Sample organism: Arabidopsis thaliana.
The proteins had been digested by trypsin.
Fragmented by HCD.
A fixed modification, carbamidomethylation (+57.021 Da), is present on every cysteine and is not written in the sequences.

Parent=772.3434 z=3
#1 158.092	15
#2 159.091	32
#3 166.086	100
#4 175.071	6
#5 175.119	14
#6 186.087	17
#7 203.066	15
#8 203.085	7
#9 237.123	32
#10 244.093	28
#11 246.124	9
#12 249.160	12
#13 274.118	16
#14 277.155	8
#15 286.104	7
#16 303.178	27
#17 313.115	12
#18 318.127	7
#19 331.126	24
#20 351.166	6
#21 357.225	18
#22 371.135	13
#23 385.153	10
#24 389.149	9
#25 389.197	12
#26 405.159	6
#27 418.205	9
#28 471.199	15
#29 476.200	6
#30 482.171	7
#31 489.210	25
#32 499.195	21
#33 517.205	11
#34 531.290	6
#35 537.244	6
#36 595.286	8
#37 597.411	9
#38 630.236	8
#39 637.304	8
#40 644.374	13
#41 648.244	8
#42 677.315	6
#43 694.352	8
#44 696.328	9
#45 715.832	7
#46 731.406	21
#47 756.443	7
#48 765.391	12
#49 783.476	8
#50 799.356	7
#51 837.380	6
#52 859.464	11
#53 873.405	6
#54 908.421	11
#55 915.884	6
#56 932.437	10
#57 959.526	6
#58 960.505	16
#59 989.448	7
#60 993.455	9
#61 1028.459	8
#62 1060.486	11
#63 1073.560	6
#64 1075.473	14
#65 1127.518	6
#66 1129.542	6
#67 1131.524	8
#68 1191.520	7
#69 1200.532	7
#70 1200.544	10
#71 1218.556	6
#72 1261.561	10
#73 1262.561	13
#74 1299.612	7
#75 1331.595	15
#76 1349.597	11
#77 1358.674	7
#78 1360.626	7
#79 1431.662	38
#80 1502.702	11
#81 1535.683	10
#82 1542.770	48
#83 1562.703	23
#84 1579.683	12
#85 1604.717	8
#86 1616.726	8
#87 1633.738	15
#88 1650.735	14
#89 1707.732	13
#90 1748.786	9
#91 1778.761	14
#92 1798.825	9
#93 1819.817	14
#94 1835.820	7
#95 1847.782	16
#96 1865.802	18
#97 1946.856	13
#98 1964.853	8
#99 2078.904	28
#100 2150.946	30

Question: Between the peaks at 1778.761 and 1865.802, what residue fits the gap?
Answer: The gap comes to 87.041. The residue that fits is serine (S), residue mass 87.032.

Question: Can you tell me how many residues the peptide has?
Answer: Length: 22 residues.

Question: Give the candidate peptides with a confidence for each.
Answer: GADSWMAVESHAAEHQASVNAF (secure, 99%)

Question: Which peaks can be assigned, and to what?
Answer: 159.09 -> Imm-W, 166.09 -> y1, 237.12 -> y2, 244.09 -> b3, 313.12 -> b4-H2O, 331.13 -> b4, 351.17 -> y3, 371.14 -> internal-DSW-H2O, 389.15 -> internal-DSW, 405.16 -> internal-SWM, 476.20 -> internal-SWMA, 489.21 -> a5, 499.20 -> b5-H2O, 517.21 -> b5, 630.24 -> b6-H2O, 648.24 -> b6, 1075.47 -> b21^2, 1127.52 -> y11-NH3, 1579.68 -> b15, 1650.74 -> y16-NH3, 1707.73 -> b16, 1778.76 -> b17, 1798.83 -> y17, 1847.78 -> b18-H2O, 1865.80 -> b18, 1946.86 -> b19-H2O, 1964.85 -> b19, 2078.90 -> b20